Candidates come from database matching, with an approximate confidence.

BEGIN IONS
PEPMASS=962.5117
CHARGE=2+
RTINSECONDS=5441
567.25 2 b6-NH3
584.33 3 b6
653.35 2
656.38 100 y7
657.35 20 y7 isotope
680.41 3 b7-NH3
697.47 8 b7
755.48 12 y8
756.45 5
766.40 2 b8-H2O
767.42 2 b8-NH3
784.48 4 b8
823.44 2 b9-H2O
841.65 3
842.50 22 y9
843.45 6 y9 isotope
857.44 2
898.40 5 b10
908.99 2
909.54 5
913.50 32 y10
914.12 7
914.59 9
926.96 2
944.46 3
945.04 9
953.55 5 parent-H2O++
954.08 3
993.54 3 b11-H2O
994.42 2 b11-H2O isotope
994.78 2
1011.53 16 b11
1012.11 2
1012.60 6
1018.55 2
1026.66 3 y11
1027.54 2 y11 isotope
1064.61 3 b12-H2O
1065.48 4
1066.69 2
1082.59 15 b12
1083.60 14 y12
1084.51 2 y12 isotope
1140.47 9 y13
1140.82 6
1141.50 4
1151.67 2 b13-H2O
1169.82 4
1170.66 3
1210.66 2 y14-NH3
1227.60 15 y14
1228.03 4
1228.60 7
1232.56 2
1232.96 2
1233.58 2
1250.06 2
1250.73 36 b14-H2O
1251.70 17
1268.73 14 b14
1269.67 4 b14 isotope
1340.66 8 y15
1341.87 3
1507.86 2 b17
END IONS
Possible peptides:
* AGINEVLSGGIASVPAANAGR	99%
Theoretical neutral mass: 1923.0174 Da
Error: -4.4 ppm
Cleavages seen: 10 of 20
Protein's organism: Prymnesium parvum
Observed mass: 1923.009 Da

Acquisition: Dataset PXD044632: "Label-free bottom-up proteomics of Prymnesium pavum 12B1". organism=Prymnesium parvum. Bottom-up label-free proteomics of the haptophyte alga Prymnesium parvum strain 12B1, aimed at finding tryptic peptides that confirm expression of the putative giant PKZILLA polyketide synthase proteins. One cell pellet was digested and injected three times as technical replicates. Sample conditions: strain: 12B1; material: lyophilized cell pellet; extract: tryptic peptides (urea/SDS lysate). The sample was digested using trypsin. MS/MS on Orbitrap Fusion, fragmentation by CID. Fragment tolerance: 0.5 m/z.